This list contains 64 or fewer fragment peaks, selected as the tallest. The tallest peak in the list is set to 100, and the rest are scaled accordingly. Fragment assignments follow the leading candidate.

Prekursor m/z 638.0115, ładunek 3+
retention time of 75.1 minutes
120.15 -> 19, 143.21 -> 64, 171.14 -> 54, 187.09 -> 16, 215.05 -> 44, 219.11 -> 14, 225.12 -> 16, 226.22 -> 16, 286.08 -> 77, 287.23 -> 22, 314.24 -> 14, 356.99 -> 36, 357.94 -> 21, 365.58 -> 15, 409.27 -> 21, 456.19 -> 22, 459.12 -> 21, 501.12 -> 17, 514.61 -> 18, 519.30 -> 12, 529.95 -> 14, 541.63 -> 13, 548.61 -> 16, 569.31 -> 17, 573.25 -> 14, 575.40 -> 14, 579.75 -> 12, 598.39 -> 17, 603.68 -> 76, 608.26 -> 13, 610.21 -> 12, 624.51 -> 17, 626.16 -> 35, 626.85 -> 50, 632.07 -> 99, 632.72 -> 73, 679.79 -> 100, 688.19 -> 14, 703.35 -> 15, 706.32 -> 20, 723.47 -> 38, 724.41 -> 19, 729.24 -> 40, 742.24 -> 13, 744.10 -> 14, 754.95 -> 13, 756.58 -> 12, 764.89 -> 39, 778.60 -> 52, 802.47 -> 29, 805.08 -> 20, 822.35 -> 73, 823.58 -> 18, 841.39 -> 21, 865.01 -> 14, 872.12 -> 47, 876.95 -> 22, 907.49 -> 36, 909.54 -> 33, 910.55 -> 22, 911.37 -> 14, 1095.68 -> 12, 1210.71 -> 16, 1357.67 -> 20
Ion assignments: y6 at 723.47, y8 +SV at 909.54, y10 +SV at 1095.68, y11 +D at 1210.71, y12 +F at 1357.67, y12^2 at 679.79, y13^2 +V at 729.24, y14^2 +A at 764.89, b2 +VA at 171.14, b5 +VDA at 456.19, b8^2 +VFD at 409.27, y6-NH3 at 706.32, a2 at 143.21, y10^2 or y15^3 at 548.61, y15^2 or y7 at 822.35, parent-H2O^3 at 632.07, immonium F at 120.15, y6 13C at 724.41, y8 13C at 910.55
Sequence: VAVDAVFDSVSVATTFRK - near certain
Chemical formula: C86H138N22O27 | Calculated mass: 1911.0102 Da | Precursor error: +1.3 ppm | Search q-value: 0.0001 | Measured neutral mass: 1911.013 Da

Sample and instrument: In terms of species, the sample is from Methylorubrum extorquens PA1. Conditions of this sample: strain: PA1; material: bacterial cells; setting: in planta (Arabidopsis thaliana phyllosphere). The peptides result from digestion with trypsin. The spectra come from Orbitrap Fusion, and fragmentation was by HCD. Fragment m/z values are accurate only to about 0.5.